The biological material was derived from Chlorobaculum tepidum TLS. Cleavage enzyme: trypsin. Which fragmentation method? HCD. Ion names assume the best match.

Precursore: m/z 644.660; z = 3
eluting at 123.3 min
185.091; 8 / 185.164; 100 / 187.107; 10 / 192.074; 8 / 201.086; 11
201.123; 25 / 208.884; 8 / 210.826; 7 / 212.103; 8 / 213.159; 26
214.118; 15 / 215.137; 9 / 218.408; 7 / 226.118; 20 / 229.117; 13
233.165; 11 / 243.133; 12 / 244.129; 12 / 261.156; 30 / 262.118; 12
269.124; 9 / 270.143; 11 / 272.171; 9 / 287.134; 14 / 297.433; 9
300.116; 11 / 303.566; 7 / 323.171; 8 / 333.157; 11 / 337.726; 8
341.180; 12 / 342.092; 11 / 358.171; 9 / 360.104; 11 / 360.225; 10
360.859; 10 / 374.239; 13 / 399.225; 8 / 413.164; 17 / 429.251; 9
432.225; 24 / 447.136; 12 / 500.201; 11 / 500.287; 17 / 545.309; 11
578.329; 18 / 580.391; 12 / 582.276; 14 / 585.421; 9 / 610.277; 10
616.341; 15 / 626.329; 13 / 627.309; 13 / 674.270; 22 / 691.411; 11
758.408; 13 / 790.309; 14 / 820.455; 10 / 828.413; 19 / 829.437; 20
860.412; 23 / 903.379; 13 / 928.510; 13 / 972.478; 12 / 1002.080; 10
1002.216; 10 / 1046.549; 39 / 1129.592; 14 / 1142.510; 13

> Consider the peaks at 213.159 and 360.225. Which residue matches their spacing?
Taking the difference yields 147.066, in agreement with phenylalanine (F), residue mass 147.068.

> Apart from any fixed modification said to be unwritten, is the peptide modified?
Yes; oxidation on M7.

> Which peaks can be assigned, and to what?
185.164 a2; 213.159 b2; 244.129 y2-NH3; 261.156 y2; 360.225 b3; 374.239 y3; 432.225 internal GFIN; 578.329 y5; 691.411 y6; 820.455 y7; 828.413 y14-CH4SO²⁺; 860.412 y14²⁺; 1046.549 y9; 1129.592 y10-CH4SO

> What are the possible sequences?
1) VIFNQHM[+15.9949]PEEIGFINK	almost certain

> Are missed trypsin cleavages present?
It has none.